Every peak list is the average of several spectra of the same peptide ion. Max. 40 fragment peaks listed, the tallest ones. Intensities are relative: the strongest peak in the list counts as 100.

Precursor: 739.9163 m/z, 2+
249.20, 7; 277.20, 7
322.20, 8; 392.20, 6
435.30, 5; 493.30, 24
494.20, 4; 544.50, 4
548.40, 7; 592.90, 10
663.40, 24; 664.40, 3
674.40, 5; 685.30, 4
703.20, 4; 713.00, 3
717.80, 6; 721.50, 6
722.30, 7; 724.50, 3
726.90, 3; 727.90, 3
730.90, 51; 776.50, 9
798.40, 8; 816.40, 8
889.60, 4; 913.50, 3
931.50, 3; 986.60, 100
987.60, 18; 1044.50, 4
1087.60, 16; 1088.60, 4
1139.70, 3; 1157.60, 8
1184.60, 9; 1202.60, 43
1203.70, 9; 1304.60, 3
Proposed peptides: {"IYDTPLIDLIFR": "very strong, 99%"}
Modified residues: none; Formula: C71H111N15O19; Theoretical neutral mass: 1477.8181 Da; Protein: Biotin synthase (bio2, O59778); Protein positions: 31-42; Species: Schizosaccharomyces pombe; Order taken from the database: I1-Y2
Ions assigned: y8 986.60, prec-H2O++ 730.90, y10 1202.60, b4 493.30, y5 663.40, y8 isotope 987.60, y9 1087.60, y10-H2O++ 592.90, y10 isotope 1203.70, y10-H2O 1184.60, y6 776.50, y2 322.20, b7 816.40, b10 1157.60, b7-H2O 798.40, y4 548.40, b2 277.20, a2 249.20, b3 392.20, y3 435.30, y11-H2O++ 674.40, y7 889.60, b6-H2O 685.30, b9 1044.50, b4 isotope 494.20, y9 isotope 1088.60, y9++ 544.50, y5 isotope 664.40, b8 931.50, b10-H2O 1139.70, b8-H2O 913.50, b11 1304.60

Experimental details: Taxon: Schizosaccharomyces pombe. Ions fragmented via CID. Fragments were measured at unit resolution, so match them within 0.5 m/z.